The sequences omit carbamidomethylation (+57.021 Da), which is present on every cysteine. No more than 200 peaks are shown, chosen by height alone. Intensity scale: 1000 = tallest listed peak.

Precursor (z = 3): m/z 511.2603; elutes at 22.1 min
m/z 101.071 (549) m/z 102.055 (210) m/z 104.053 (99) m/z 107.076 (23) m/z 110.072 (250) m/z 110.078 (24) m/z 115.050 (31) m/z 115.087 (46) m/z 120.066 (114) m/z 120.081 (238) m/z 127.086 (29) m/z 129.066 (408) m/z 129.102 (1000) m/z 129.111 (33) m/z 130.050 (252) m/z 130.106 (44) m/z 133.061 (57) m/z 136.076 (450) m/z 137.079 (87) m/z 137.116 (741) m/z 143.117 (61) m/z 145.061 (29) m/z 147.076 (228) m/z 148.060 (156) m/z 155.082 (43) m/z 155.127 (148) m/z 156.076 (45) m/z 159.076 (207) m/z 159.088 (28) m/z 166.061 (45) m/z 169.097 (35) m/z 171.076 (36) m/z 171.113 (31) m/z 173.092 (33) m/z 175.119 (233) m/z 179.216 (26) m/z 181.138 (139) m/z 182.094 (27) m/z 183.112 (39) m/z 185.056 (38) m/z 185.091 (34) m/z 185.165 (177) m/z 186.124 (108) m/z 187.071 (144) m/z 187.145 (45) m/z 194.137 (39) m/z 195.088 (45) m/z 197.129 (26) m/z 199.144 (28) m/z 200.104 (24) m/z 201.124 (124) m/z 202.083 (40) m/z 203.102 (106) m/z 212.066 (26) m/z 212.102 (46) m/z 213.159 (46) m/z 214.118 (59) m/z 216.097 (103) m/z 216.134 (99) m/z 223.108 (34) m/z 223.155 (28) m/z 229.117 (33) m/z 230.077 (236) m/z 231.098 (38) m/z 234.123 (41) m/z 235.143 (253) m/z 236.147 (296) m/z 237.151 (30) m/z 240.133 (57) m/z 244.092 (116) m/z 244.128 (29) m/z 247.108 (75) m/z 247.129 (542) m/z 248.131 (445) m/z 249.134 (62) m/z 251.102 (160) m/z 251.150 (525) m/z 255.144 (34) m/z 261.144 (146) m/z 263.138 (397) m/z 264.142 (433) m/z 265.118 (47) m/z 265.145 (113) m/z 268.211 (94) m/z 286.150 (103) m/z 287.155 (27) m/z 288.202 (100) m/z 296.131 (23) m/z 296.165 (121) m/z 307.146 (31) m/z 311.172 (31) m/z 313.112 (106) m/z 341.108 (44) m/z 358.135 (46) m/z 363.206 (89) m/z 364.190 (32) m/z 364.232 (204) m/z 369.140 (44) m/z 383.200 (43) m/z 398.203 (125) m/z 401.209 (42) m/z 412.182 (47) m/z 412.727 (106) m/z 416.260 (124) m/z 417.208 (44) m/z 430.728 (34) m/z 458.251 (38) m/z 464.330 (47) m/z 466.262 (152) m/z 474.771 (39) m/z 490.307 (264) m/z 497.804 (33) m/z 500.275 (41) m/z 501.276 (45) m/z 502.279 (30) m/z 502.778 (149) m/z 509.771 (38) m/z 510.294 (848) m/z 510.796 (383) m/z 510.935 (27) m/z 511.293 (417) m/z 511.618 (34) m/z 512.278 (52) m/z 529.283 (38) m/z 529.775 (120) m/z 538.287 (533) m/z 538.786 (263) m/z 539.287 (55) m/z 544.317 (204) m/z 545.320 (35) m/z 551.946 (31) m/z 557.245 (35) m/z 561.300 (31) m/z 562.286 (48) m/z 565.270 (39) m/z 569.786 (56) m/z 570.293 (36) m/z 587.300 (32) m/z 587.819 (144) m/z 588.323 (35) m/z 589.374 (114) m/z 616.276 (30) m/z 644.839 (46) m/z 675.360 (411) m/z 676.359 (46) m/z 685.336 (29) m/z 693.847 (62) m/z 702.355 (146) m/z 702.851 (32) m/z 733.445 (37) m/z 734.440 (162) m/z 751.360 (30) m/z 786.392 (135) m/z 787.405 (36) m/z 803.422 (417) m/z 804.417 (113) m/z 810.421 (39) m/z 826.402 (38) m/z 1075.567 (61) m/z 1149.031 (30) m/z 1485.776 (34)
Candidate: GADNVGSKQMQQIR, probability 99%
Modifications: none
Mass error: +1.2 ppm
Explained intensity: 24%
Measured neutral mass: 1530.759 Da
Stretches of unproven order: G1-A2, G6-S7
Peak annotations: y1 (175.119), y2 (288.202), y3 (416.260), y4 (544.317), y5 (675.360), y6 (803.422), y7^2 (466.262), y9 (1075.567), y9^2 (538.287), y10^2 (587.819), y11^2 (644.839), y12^2 (702.355), b2 (129.066), b3 (244.092), b4 (358.135), y6-NH3 (786.392), y9-H2O^2 (529.283), y9-NH3^2 (529.775), y12-NH3^2 (693.847), b4-NH3 (341.108), a2 (101.071), a3 (216.097), int. VGS (244.128), Imm-M (104.053), y9^2 iso1 (538.786), y9^2 iso2 (539.287), y4 iso1 (545.320), y10^2 iso1 (588.323), y5 iso1 (676.359), y12^2 iso1 (702.851)

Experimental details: organism=Homo sapiens. Experimental condition: material: cell lysate; method: SILAC, Q Exactive; silac pair: MCF-10A vs MCF-7. For these spectra the fragmentation method was HCD.